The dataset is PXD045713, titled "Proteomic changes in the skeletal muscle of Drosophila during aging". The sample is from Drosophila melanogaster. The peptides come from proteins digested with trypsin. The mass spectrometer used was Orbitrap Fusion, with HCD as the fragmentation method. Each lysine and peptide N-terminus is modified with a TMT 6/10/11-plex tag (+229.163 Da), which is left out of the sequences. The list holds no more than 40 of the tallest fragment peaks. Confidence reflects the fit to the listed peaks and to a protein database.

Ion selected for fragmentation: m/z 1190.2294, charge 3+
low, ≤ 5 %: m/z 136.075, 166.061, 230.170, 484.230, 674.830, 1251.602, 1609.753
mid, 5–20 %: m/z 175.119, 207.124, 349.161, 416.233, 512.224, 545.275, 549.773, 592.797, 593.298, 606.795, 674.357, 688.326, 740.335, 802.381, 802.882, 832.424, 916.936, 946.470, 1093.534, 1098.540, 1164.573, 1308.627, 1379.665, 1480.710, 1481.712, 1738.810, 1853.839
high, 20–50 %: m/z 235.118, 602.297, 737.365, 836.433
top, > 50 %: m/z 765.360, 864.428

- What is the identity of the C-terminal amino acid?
  Arginine, R.

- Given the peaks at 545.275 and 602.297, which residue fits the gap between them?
  Gap of 57.022 observed, consistent with residue mass 57.021 for glycine (G).

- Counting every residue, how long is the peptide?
  It contains 31 residues.

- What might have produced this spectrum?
  GEEGYVPHNYLDIDQETAGSAFNGTSGNQLR (confidence 99%)

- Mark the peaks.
  immonium Y 136.075; y1 175.119; int(PH-28) 207.124; intact tag 230.170; int(PH) 235.118; int(PHN) 349.161; b2 416.233; int(PHNY) 512.224; b3 545.275; b8^2 549.773; b4 602.297; b9^2 606.795; y6 674.357; b10^2 688.326; a5 737.365; int(PHNYLD) 740.335; b5 765.360; b12^2 802.381; b12^2 isotope 802.882; y8 832.424; a6 836.433; b6 864.428; y9 946.470; y10 1093.534; b8 1098.540; y11 1164.573; y12 1251.602; y13 1308.627; y14 1379.665; y15 1480.710; y15 isotope 1481.712; y16 1609.753

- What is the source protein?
  Protein nervous wreck (nwk, X2JAU8), residues 588 to 618 (not unique: other genes encoding it, 1).